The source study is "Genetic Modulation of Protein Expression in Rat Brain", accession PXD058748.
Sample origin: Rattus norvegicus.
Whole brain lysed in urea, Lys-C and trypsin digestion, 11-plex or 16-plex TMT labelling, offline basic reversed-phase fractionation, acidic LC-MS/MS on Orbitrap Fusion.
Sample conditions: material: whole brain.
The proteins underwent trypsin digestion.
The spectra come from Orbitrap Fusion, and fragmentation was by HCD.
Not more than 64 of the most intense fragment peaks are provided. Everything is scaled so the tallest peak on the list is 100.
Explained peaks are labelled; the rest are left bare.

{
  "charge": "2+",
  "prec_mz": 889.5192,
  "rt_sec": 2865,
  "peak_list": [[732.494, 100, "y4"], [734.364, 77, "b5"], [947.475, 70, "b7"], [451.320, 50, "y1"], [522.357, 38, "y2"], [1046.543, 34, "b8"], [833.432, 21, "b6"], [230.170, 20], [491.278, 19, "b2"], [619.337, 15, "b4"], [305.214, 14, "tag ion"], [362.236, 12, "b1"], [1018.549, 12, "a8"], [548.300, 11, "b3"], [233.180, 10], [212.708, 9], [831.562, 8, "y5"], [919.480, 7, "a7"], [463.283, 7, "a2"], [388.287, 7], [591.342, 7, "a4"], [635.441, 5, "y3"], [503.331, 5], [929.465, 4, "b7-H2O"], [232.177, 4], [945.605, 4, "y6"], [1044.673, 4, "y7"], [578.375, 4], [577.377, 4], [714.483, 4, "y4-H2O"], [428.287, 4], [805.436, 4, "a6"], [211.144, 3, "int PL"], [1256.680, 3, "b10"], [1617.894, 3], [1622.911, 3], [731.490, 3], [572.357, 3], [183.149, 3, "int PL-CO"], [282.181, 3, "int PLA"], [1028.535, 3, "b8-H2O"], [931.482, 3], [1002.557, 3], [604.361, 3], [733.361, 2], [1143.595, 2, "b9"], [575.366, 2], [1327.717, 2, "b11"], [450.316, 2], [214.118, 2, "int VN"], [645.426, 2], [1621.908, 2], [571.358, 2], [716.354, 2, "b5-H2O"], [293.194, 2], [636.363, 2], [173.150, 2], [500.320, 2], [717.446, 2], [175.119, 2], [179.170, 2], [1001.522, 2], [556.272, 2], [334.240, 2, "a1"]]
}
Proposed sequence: [TMTpro]-GEGADVNVPLAK[TMTpro]
P(correct): 0.99
Mods: a TMTpro tag on the N-terminus and a TMTpro tag on K12
Share of listed intensity explained: 83%
Bonds covered: 11 of 11
Species: Rattus norvegicus
Order not fixed by the main ion series: none